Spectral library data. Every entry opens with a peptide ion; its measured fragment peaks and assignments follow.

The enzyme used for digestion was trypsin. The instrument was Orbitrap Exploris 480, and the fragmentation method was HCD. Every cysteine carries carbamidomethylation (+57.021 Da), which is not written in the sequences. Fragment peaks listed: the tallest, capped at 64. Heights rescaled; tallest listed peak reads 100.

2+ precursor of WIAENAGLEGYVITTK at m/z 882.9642
129.1022	4	y1-18
130.0651	6	?
136.0756	4	immonium Y
147.1127	6	y1
159.0916	19	immonium W
170.0600	5	?
175.1188	5	?
185.1284	3	int(IA)
185.1646	9	int(VI-28)
187.0865	6	?
199.1441	4	?
200.1433	8	?
201.0869	5	int(AE)
213.1597	5	int(VI)
227.1541	6	?
231.0974	11	?
248.1601	9	y2
255.1489	20	?
272.1755	100	a2
283.1441	5	?
300.1707	32	b2
315.1298	8	int(AEN)
326.1868	5	?
330.1657	20	?
349.2079	21	y3
354.1808	5	?
371.2079	15	b3
386.1664	5	int(AENA)
401.2386	3	?
429.2344	16	?
432.2354	4	?
455.2287	3	?
462.2920	16	y4
500.2509	5	b4
510.2935	3	?
528.3054	6	?
542.3173	4	?
561.3600	10	y5
569.2693	3	?
597.2664	6	b5-17
619.3138	4	?
640.3124	4	?
668.3012	5	b6-17
685.3273	5	b6
724.4266	4	y6
781.4462	18	y7
806.3795	3	?
874.4573	3	?
910.4881	19	y8
939.4678	14	?
996.4888	23	?
1004.4716	3	?
1023.5718	8	y9
1067.5278	9	?
1080.5931	39	y10
1124.5477	34	?
1151.6307	16	y11
1237.6323	18	?
1265.6729	17	y12
1336.7000	8	?
1394.7157	11	y13
1448.7382	3	y14-17
1465.7538	33	y14
1553.6261	4	?
Confidence: 99%

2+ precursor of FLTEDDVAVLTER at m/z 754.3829
103.0390	3	?
110.0712	4	?
113.0584	3	?
120.0808	72	immonium F
129.1021	5	?
133.0859	3	?
136.0757	13	?
138.6240	4	?
138.7353	2	?
143.1177	3	int(VA-28)
147.1127	3	?
171.1127	3	int(VA)
175.1190	15	y1
187.1441	3	int(LT-28)
197.1284	4	int(LT-18)
199.1801	2	?
201.1232	5	?
203.1026	12	int(TE-28)
213.0867	3	int(TE-18)
215.1388	6	int(LT)
227.1024	3	?
231.0975	16	int(TE)
233.1647	100	a2
261.1595	48	b2
279.1339	17	?
304.1615	4	y2
318.1809	2	?
344.1976	7	b3-18
346.1240	7	int(TED)
362.2073	12	b3
364.1866	22	?
405.2090	16	y3
443.1407	3	?
461.1510	10	int(TEDD)
473.2393	4	b4-18
518.2933	31	y4
542.2081	4	?
560.2191	3	?
599.3781	4	?
606.8531	3	?
615.3016	3	y11-18^2
617.3618	24	y5
625.3063	25	?
671.8449	4	y12-18^2
688.3987	56	y6
698.8410	3	?
703.2938	3	b6-18
721.3045	3	b6
736.3793	3	?
745.3815	9	precursor-18^2
787.4667	24	y7
802.3593	3	b7-18
902.4932	28	y8
910.4255	4	?
926.4720	3	?
1017.5206	52	y9
1023.5117	4	?
1128.5443	3	y10-18
1146.5637	40	y10
1212.7003	5	?
1229.6022	4	y11-18
1247.6112	94	y11
1257.5903	3	?
1360.6877	3	y12
Confidence: 99%

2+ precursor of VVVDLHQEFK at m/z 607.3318
110.0711	8	immonium H
112.8359	3	?
120.0807	11	immonium F
127.0865	5	?
129.1022	11	y1-18
130.0862	7	y1-17
136.0756	8	?
147.1127	14	y1
157.1334	5	?
171.1492	100	a2
175.1189	4	?
185.1283	11	?
185.1647	5	?
199.1440	63	b2
213.1594	3	?
215.1025	3	int(VD)
233.1644	6	?
253.1907	3	?
266.1248	3	int(HQ)
274.1869	4	?
286.1033	3	?
294.1809	15	y2
298.2122	11	b3
304.1136	3	?
314.1708	5	int(VVD)
328.1864	3	int(VDL)
344.6739	3	y5^2
395.1665	3	int(HQE)
401.2159	9	y6^2
413.2393	5	b4
423.2225	3	y3
427.2558	3	int(VVDL)
458.7296	8	y7^2
465.2451	4	int(VDLH)
489.2777	4	?
494.2340	3	int(DLHQ)
508.2633	33	y8^2
533.2708	4	y4-18
534.2543	4	y4-17
551.2822	13	y4
557.7977	14	y9^2
593.3037	7	?
623.2780	5	?
661.3262	3	?
663.3841	3	b6
688.3408	23	y5
718.3472	10	?
722.3460	13	?
748.3979	13	?
770.3455	3	?
801.4255	22	y6
819.3951	25	?
821.4141	3	?
869.4139	7	?
916.4513	43	y7
920.4839	6	b8
926.4277	5	?
927.4310	7	?
952.5275	7	?
997.5093	4	y8-18
998.5004	4	y8-17
1015.5200	73	y8
1031.5469	4	?
1114.5905	7	y9
Confidence: 99%

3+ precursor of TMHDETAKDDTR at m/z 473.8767
101.0708	8	?
102.0547	7	immonium E
104.0528	13	immonium M
110.0713	67	immonium H
113.0707	6	?
129.1023	93	?
130.0864	10	?
147.1128	46	?
157.0972	56	?
173.0916	6	int(TA)
175.1190	31	y1
183.1488	9	?
201.1240	8	?
204.1335	7	?
205.1005	50	a2
228.1340	7	?
229.1180	26	?
231.1160	9	?
233.0953	11	b2
246.1811	32	?
247.1110	15	?
248.1604	10	?
253.0931	22	int(HD)
260.1969	11	?
261.0891	7	?
267.1085	8	?
274.0176	12	?
276.1667	100	y2
288.2027	25	?
317.6621	9	y5^2
327.2013	7	?
328.1855	7	?
370.1522	7	b3
372.2249	8	?
391.1953	12	y3
396.5143	54	y10^3
403.7031	8	y7^2
410.2761	67	?
440.1947	21	y11^3
456.2488	14	?
456.6892	12	?
464.7409	14	?
467.8730	8	precursor-18^3
506.2204	39	y4
525.7386	21	y9^2
536.2061	6	?
567.3004	11	?
572.7292	7	b10^2
574.2216	7	?
585.2635	9	y10-18^2
587.7387	7	?
594.2679	84	y10^2
634.3156	19	y5
660.2819	7	?
680.3813	9	?
685.3646	8	?
705.3524	9	y6
735.3654	7	?
775.3035	7	?
776.3843	9	?
806.3954	8	y7
912.3692	16	?
935.4426	10	y8
1050.4720	15	y9
Confidence: 99%